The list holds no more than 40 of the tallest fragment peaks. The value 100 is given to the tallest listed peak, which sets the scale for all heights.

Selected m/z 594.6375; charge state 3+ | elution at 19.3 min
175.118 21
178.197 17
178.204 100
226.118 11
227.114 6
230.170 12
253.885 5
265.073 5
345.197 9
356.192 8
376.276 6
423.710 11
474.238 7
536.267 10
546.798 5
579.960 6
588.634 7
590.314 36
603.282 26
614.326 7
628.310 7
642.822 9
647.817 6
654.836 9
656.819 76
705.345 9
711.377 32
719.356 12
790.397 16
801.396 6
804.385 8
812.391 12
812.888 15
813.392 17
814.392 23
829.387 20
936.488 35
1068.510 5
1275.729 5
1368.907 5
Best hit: [TMT6plex]-DEESRPQPSGPPTR (99%)
Modifications: a TMT 6/10/11-plex tag on the N-terminus
Theoretical neutral mass: 1780.8907 Da
Mass error: -0.0 ppm
Intensity explained: 58%
Bond coverage: 11 of 13
From protein: DNA excision repair protein ERCC-1 (Ercc1, P07903)
Location: 6-19
Assignments: 656.819 is b10++; 590.314 is y11++; 936.488 is y9; 711.377 is y7; 603.282 is b3; 175.118 is y1; 829.387 is b5-NH3; 719.356 is y13++; 230.170 is cleaved tag; 226.118 is int PQ; 423.710 is b5++; 536.267 is b7++; 654.836 is y12++; 705.345 is b11++; 345.197 is b1; 356.192 is y7++; 614.326 is y6; 628.310 is b9++; 588.634 is precursor-H2O+++; 474.238 is b2; 647.817 is b10-H2O++; 546.798 is y10++

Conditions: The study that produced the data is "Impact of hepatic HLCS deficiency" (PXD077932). The sample derives from Mus musculus. Sample details: run type: fraction series; material: liver; genotype: Hlcs floxed; time: 24 h fasted; tmt mix: eGFP-injected control and iCre-injected Hlcs liver knockout; fraction: 22. The digestion used trypsin. Mass spectrometer Orbitrap Fusion Lumos, fragmentation HCD.